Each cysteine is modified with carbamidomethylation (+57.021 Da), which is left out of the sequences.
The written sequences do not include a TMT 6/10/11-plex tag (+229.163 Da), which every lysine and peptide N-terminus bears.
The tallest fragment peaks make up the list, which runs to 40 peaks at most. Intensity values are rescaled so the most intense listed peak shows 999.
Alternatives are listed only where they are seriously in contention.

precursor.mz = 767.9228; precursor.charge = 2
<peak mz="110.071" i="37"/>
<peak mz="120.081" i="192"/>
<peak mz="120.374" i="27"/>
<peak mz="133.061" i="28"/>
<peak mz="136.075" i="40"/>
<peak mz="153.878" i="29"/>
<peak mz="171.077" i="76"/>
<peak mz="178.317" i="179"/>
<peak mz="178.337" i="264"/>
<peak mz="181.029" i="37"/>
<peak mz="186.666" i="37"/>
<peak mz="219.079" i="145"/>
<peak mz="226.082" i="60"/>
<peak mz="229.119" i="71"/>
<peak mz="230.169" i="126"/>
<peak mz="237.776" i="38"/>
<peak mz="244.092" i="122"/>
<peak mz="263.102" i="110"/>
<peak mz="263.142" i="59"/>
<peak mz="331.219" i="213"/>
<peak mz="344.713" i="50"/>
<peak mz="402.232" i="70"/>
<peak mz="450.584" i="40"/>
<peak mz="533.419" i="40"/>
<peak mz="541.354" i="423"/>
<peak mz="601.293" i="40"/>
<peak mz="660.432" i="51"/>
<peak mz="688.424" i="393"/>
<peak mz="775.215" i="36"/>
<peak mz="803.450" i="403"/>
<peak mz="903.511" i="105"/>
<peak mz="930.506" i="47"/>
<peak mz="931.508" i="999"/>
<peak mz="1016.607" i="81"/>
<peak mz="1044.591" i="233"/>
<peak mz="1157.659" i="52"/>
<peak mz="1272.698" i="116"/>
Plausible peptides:
1. TPLFDQIIDML, probability 0.99
Modified residues: only the fixed ones
Formula: C68[13C]4H116N13[15N]O20S
Backbone bonds with an ion: 7 of 10
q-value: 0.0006
Protein: Delta-1-pyrroline-5-carboxylate synthase (ALDH18A1, P54886)
Residues: 627-637
Taxon: Homo sapiens
Peptide ends: one end was not made by the enzyme
Peak identities: Imm-F = 120.081, int ID = 229.119, cleaved tag = 230.169, int DQ = 244.092, int FD = 263.102, y2+ = 263.142, b1+ = 331.219, b3+ = 541.354, a4+ = 660.432, b4+ = 688.424, b5+ = 803.450, a6+ = 903.511, b6+ = 931.508, b7+ = 1044.591, b9+ = 1272.698

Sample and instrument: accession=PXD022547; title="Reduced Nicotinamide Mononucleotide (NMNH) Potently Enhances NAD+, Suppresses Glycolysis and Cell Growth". Sampled organism(s): Homo sapiens. Conditions of this sample: material: cultured cells. Digestion: trypsin. Tandem mass spectra were obtained on Orbitrap Fusion Lumos by means of HCD fragmentation.